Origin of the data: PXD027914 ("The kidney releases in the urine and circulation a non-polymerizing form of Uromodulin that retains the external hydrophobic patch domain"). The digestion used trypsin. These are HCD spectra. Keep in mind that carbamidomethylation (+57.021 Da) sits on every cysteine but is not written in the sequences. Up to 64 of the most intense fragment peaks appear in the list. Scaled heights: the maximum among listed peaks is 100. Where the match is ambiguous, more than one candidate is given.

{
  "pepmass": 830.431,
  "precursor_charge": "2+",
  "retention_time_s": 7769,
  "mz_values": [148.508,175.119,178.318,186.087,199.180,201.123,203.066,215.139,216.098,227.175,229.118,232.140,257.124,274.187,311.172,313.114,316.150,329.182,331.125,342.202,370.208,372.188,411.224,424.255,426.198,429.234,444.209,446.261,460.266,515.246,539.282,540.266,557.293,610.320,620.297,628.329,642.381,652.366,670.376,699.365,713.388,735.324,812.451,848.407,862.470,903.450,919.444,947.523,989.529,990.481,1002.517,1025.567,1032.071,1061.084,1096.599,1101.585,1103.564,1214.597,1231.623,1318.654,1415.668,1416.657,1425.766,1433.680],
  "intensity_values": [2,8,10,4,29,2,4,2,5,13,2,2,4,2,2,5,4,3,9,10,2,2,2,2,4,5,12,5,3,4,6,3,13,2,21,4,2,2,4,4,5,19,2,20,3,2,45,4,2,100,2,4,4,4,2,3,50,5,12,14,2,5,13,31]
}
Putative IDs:
1. LIDSQIAALDCWVR: 0.99
Modifications: only the fixed ones
Stretches of unproven order: none
Assignments: 990.481 [y8]; 1103.564 [y9]; 919.444 [y7]; 1433.680 [y12]; 199.180 [a2]; 620.297 [y4]; 848.407 [y6]; 735.324 [y5]; 1318.654 [y11]; 557.293 [b5]; 227.175 [b2]; 444.209 [internal IDSQ]; 1231.623 [y10]; 342.202 [b3]; 331.125 [internal DSQ]; 175.119 [y1]; 539.282 [b5-H2O]; 216.098 [internal SQ]; 313.114 [internal DSQ-H2O]; 1416.657 [y12-NH3]; 429.234 [b4]; 1214.597 [y10-NH3]; 670.376 [b6]; 203.066 [internal DS]; 316.150 [internal IDS]; 329.182 [internal SQI]; 540.266 [b5-NH3]; 460.266 [y3]; 274.187 [y2]; 411.224 [b4-H2O]; 812.451 [b8]; 1415.668 [y12-H2O]; 642.381 [a6]; 652.366 [b6-H2O]; 229.118 [internal ID]; 311.172 [internal SQI-H2O]; 201.123 [internal ID-CO]